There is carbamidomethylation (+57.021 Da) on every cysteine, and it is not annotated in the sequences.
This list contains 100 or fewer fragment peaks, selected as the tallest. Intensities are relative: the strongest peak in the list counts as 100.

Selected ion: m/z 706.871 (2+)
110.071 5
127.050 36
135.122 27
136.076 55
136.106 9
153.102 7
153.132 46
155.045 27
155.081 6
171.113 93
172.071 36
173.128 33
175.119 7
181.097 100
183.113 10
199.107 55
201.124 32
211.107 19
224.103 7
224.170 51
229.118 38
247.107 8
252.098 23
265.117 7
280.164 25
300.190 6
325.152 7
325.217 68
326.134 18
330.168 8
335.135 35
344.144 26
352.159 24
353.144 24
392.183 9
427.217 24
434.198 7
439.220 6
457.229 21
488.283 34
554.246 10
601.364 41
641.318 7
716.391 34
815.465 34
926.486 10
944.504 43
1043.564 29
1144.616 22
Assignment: GNPTVEVDLYTAK(+6.02) (prob. 99%)
Modifications: a heavy SILAC label on K13; Calculated monoisotopic mass: 1411.7290 Da; Share of listed intensity explained: 87%; Protein: Gamma-enolase (ENO2, P09104); Order not fixed by the main ion series: G1-N2
Ions assigned:
181.097  int PT-H2O
171.113  int PT-CO
325.217  y(3)
199.107  int PT
136.076  imm. Y
224.170  y(2)
153.132  y(1)
944.504  y(8)
601.364  y(5)
229.118  int VE
172.071  b(2)
716.391  y(6)
815.465  y(7)
488.283  y(4)
173.128  int TV-CO
201.124  int TV
1043.564  y(9)
135.122  y(1)-H2O
155.045  b(2)-NH3
344.144  int EVD
352.159  b(4)-H2O
353.144  b(4)-NH3
427.217  int PTVE
252.098  b(3)-NH3
1144.616  y(10)
457.229  int EVDL
211.107  int VE-H2O
326.134  int EVD-H2O
926.486  y(8)-H2O
183.113  int TV-H2O
136.106  y(1)-NH3
392.183  int DLY
330.168  int TVE
247.107  int YT-H2O
265.117  int YT

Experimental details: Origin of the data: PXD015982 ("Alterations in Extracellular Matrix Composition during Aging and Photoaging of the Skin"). The material is from Homo sapiens. Recorded for this sample: material: skin, inner arm (sun-protected). Digestion: trypsin. Mass spectrometer used: LTQ Orbitrap Velos.